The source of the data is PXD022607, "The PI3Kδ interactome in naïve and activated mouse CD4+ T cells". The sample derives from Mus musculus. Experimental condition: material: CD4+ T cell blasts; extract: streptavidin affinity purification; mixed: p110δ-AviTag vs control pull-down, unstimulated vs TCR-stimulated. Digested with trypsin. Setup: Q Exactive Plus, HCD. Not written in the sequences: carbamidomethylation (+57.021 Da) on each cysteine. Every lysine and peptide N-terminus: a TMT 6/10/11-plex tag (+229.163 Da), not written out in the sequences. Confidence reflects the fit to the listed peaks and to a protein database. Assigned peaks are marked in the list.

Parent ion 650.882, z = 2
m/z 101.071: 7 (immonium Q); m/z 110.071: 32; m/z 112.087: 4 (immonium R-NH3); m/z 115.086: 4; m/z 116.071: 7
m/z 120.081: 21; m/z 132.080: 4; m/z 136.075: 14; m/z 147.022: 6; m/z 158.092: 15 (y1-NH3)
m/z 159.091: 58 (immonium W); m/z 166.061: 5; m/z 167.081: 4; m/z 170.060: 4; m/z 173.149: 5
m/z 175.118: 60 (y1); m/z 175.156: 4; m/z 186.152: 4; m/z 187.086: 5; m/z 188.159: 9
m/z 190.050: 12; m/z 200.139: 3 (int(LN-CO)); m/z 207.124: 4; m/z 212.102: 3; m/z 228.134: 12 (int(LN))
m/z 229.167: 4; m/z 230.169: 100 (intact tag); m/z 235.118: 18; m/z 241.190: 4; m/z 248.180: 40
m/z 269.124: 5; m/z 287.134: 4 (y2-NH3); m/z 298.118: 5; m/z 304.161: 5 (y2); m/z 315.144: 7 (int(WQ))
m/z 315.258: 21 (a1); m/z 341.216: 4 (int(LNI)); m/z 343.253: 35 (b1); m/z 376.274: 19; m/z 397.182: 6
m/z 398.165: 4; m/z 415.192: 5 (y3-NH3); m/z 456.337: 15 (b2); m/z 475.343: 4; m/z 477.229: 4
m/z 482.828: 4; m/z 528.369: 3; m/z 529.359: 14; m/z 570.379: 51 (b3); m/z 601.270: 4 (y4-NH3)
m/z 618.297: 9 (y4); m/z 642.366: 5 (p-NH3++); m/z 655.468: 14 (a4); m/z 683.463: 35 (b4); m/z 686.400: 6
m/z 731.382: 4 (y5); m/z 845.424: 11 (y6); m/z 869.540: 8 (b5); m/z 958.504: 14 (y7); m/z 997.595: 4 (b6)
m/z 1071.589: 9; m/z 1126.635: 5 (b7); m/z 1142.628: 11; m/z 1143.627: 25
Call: LLNIWQER
Certainty: 99%
Modified residues: only the fixed ones; Formula: C57[13C]4H98N15[15N]O15; Explained intensity: 61%; Taxon: Mus musculus; Observed mass: 1299.749 Da; Order taken from the database: none